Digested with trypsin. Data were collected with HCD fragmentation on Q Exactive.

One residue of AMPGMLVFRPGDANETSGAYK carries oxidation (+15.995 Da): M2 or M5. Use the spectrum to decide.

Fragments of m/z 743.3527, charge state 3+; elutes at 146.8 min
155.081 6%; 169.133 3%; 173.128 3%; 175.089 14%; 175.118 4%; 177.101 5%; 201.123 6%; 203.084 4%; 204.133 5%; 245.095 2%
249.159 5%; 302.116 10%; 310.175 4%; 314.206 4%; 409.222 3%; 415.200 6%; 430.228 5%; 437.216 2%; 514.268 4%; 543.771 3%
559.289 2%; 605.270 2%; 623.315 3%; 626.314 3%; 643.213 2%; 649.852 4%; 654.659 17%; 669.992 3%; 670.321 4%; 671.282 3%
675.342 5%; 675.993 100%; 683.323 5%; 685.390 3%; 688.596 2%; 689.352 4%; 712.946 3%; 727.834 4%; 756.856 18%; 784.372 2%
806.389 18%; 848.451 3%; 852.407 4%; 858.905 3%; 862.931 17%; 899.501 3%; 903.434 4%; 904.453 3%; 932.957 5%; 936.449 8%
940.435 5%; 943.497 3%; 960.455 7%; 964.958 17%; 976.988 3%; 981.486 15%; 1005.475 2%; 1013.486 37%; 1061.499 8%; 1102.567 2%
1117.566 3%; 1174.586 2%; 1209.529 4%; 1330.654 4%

Modified at M5: AMPGM[Oxidation]LVFRPGDANETSGAYK. Modification at M5 explains y17^2 at 936.449, y18^2 at 964.958 and y19^2 at 1013.486; modification at M2 does not.

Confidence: 99%
Peak annotations: 310.175 = y2, 626.314 = y6, 940.435 = y9, 1209.529 = y12, 605.270 = y12^2, 683.323 = y13^2, 756.856 = y14^2, 806.389 = y15^2, 862.931 = y16^2, 936.449 = y17^2, 964.958 = y18^2, 1013.486 = y19^2, 675.993 = y19^3, 203.084 = b2, 904.453 = y17-64^2, 932.957 = y18-64^2, 981.486 = y19-64^2, 175.089 = a2, 302.116 = internal-PGM[Oxidation], 415.200 = internal-PGM[Oxidation]L, 514.268 = internal-PGM[Oxidation]LV